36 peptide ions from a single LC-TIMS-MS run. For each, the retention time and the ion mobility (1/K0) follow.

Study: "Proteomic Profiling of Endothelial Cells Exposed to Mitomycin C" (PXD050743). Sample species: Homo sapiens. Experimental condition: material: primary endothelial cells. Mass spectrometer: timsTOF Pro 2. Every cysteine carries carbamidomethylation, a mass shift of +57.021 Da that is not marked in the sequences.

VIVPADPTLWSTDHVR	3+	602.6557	41.5	0.917
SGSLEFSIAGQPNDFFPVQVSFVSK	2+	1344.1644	61.1	1.356
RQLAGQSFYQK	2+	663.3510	12.7	0.968
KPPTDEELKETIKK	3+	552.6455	11.0	0.821
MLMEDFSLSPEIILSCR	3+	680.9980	61.1	0.954
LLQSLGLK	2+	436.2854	30.5	0.811
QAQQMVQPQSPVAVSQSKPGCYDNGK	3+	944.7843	21.2	1.101
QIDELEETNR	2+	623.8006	14.1	0.934
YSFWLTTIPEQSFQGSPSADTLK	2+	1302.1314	58.5	1.354
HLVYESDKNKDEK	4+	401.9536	6.2	0.731
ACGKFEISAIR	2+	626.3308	23.2	0.946
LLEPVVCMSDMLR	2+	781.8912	56.4	1.100
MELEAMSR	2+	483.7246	19.4	0.840
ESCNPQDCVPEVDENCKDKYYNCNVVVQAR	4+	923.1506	25.7	1.051
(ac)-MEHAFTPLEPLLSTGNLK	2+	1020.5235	60.3	1.244
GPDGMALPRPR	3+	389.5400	18.2	0.714
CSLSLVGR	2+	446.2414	21.0	0.807
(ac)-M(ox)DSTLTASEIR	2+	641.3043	23.9	0.989
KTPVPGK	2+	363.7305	6.0	0.741
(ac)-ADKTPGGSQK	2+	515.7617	5.9	0.836
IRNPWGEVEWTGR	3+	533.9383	35.7	0.781
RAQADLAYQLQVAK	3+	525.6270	25.1	0.839
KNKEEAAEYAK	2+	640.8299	5.6	0.938
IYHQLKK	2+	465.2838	6.0	0.833
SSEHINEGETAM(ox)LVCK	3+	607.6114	16.1	0.895
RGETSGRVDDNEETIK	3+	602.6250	7.6	0.884
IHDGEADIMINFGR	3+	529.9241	36.9	0.807
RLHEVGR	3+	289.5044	5.3	0.680
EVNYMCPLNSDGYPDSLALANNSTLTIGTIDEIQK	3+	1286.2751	59.3	1.172
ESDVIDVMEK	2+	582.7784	27.2	0.894
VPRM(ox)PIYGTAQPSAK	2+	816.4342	46.3	1.073
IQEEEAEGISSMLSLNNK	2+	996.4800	44.8	1.174
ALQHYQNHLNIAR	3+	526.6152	13.8	0.878
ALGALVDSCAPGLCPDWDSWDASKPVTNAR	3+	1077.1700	52.3	1.092
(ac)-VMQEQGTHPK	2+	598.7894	10.8	0.938
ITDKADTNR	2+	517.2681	5.4	0.865